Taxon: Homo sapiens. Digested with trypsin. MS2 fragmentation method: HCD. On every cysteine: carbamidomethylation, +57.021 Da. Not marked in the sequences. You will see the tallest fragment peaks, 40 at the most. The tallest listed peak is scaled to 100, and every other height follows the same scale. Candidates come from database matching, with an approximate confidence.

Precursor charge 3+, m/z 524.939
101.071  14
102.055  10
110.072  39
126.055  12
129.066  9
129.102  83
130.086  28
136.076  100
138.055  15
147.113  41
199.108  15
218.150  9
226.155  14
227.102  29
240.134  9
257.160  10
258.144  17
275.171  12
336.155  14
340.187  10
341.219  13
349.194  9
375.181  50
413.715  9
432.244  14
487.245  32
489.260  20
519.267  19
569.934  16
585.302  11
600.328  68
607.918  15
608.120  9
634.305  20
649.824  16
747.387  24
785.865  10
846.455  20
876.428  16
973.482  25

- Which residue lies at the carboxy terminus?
  That is lysine (K).

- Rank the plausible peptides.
  RMSPKPELTEEQK, probability 99%

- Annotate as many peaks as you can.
  101.071 is immonium Q | 102.055 is immonium E | 129.102 is y1-H2O | 130.086 is y1-NH3 | 147.113 is y1 | 199.108 is int PE-CO | 226.155 is int PK | 227.102 is int PE | 257.160 is y2-H2O | 258.144 is y2-NH3 | 275.171 is y2 | 340.187 is b6-H2O²⁺ | 349.194 is b6²⁺ | 375.181 is b3 | 413.715 is b7²⁺ | 487.245 is y8²⁺ | 519.267 is p-NH3³⁺ | 585.302 is b10²⁺ | 600.328 is b5 | 634.305 is y5 | 649.824 is b11²⁺ | 747.387 is y6 | 876.428 is y7 | 973.482 is y8

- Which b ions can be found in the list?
  b3, b5, b6, b7, b10 and b11.

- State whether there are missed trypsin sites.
  1 left uncut: after R1.